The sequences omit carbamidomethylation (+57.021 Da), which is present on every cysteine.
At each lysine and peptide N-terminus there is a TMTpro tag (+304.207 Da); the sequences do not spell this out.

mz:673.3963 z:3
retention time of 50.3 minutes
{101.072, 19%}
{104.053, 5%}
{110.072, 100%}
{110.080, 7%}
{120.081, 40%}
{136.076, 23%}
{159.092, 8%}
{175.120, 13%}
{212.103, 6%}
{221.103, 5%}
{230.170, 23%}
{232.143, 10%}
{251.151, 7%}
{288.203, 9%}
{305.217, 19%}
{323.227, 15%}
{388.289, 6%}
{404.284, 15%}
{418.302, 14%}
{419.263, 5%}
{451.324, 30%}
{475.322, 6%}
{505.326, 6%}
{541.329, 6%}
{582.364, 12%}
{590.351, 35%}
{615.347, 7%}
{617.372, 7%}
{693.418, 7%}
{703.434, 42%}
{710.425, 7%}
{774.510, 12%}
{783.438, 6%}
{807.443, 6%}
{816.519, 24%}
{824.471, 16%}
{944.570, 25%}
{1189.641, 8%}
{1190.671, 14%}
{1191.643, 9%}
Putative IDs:
- VADLLQHINQMK: near certain, 99%
Modified residues: only the fixed ones; Formula: C77[13C]14H154N20[15N]4O24S; Calculated mass: 2017.1640 Da; Precursor mass error: +1.5 ppm; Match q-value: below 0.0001; Protein's organism: Mus musculus; Measured neutral mass: 2017.167 Da; Order not shown by the fragments: none
Ion assignments:
{101.072, 19%} <imm(Q)>
{104.053, 5%} <imm(M)>
{110.072, 100%} <imm(H)>
{110.080, 7%} <?>
{120.081, 40%} <?>
{136.076, 23%} <?>
{159.092, 8%} <?>
{175.120, 13%} <?>
{212.103, 6%} <?>
{221.103, 5%} <?>
{230.170, 23%} <?>
{232.143, 10%} <?>
{251.151, 7%} <internal-HI>
{288.203, 9%} <?>
{305.217, 19%} <cleaved tag>
{323.227, 15%} <?>
{388.289, 6%} <?>
{404.284, 15%} <b1+>
{418.302, 14%} <?>
{419.263, 5%} <?>
{451.324, 30%} <y1+>
{475.322, 6%} <b2+>
{505.326, 6%} <?>
{541.329, 6%} <b7++>
{582.364, 12%} <y2+>
{590.351, 35%} <b3+>
{615.347, 7%} <?>
{617.372, 7%} <?>
{693.418, 7%} <?>
{703.434, 42%} <b4+>
{710.425, 7%} <y3+>
{774.510, 12%} <?>
{783.438, 6%} <?>
{807.443, 6%} <y4-NH3+>
{816.519, 24%} <b5+>
{824.471, 16%} <y4+>
{944.570, 25%} <b6+>
{1189.641, 8%} <?>
{1190.671, 14%} <?>
{1191.643, 9%} <?>

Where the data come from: The sample material stems from Mus musculus. Protein digestion was performed with trypsin. Mass spectrometer: Orbitrap Fusion Lumos.